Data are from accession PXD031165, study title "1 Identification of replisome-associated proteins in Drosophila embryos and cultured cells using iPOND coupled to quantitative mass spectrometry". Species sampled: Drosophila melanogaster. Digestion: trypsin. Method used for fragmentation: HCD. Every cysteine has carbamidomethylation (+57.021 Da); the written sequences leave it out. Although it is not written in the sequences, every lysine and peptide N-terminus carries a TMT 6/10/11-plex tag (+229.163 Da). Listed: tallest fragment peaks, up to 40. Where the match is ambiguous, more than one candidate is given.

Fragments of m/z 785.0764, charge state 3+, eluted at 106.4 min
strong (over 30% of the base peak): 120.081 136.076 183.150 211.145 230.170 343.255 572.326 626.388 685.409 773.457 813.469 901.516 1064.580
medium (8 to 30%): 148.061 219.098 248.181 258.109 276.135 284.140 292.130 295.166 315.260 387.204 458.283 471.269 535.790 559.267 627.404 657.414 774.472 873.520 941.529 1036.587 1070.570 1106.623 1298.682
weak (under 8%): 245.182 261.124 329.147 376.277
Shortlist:
#1 LDNLQQEIDFLTALYQAE [0.99]
Mods: only the fixed ones
Elemental formula: C103[13C]4H166N23[15N]O35
Precursor error: +0.9 ppm
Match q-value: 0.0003
Source protein: Keratin, type II cytoskeletal 1 (KRT1, P04264)
Precursor neutral mass: 2352.207 Da
Cleavage: one end was not made by the enzyme
Order not shown by the fragments: I8-D9, F10-Q16
Explained peaks: 120.081 immonium F, 136.076 immonium Y, 148.061 y(1), 219.098 y(2), 230.170 cleaved tag, 258.109 int(QE), 292.130 int(YQ), 315.260 a(1), 329.147 y(3)-H2O, 343.255 b(1), 458.283 b(2), 572.326 b(3), 657.414 a(4), 685.409 b(4), 813.469 b(5), 941.529 b(6), 1070.570 b(7), 1298.682 b(9)